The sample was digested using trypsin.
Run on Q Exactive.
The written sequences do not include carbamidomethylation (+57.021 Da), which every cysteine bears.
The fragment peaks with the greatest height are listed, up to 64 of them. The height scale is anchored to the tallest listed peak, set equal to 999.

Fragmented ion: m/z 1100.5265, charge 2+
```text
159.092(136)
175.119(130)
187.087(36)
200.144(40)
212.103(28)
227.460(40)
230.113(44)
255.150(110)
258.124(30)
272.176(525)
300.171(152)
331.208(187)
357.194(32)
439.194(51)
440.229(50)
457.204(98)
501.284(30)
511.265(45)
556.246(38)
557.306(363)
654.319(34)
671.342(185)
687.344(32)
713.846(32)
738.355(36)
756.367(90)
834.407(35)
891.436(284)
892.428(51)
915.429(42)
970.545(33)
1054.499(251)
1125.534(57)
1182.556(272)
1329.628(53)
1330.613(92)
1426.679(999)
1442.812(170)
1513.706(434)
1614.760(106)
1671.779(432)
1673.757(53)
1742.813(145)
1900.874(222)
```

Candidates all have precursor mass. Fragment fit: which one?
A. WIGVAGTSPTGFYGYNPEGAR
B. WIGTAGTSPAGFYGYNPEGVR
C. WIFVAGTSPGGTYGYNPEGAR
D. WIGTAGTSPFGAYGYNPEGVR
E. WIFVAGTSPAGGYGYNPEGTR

D

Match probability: 99%
Assignments: 159.092 [imm W], 175.119 [y1], 212.103 [internal-NP], 230.113 [internal-GTA], 272.176 [a2], 300.171 [b2], 331.208 [y3], 357.194 [b3], 440.229 [b4-H2O], 511.265 [b5-H2O], 557.306 [y5], 654.319 [y6-NH3], 671.342 [y6], 687.344 [b7], 713.846 [y13^2], 756.367 [b8-H2O], 834.407 [y7], 891.436 [y8], 1054.499 [y9], 1125.534 [y10], 1182.556 [y11], 1329.628 [y12], 1426.679 [y13], 1513.706 [y14], 1614.760 [y15], 1671.779 [y16], 1742.813 [y17], 1900.874 [y19]